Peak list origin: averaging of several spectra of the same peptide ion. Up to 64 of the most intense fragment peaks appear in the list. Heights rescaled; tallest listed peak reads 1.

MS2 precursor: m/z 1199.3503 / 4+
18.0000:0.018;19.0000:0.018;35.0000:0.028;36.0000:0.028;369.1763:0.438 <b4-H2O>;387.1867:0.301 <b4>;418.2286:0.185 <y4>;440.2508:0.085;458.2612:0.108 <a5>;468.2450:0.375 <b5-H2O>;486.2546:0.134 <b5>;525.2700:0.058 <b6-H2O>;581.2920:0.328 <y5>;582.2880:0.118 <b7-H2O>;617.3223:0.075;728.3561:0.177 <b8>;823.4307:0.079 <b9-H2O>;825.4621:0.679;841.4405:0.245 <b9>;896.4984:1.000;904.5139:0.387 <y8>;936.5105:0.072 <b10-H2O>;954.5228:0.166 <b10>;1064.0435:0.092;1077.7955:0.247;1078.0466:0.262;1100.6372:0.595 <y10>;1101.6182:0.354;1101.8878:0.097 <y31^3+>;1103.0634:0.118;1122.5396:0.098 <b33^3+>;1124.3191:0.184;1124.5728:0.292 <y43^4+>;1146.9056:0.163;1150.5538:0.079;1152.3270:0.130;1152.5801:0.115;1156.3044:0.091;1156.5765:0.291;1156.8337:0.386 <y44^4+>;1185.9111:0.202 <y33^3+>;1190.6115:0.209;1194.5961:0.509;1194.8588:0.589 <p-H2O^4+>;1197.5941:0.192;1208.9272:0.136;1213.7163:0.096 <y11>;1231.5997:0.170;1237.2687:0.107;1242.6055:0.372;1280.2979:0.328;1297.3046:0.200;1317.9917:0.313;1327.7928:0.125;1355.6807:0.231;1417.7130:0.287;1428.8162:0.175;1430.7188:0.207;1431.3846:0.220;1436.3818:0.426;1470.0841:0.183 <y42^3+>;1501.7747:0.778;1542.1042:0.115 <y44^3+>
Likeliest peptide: AVESVGGQLLITADHGN[Deamidated]AEQMRDPATGQAHTAHTN[Deamidated]LPVPLIYVGDK (80%) / other (20%)

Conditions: Biological source: Escherichia coli. The peptide ions were fragmented by HCD.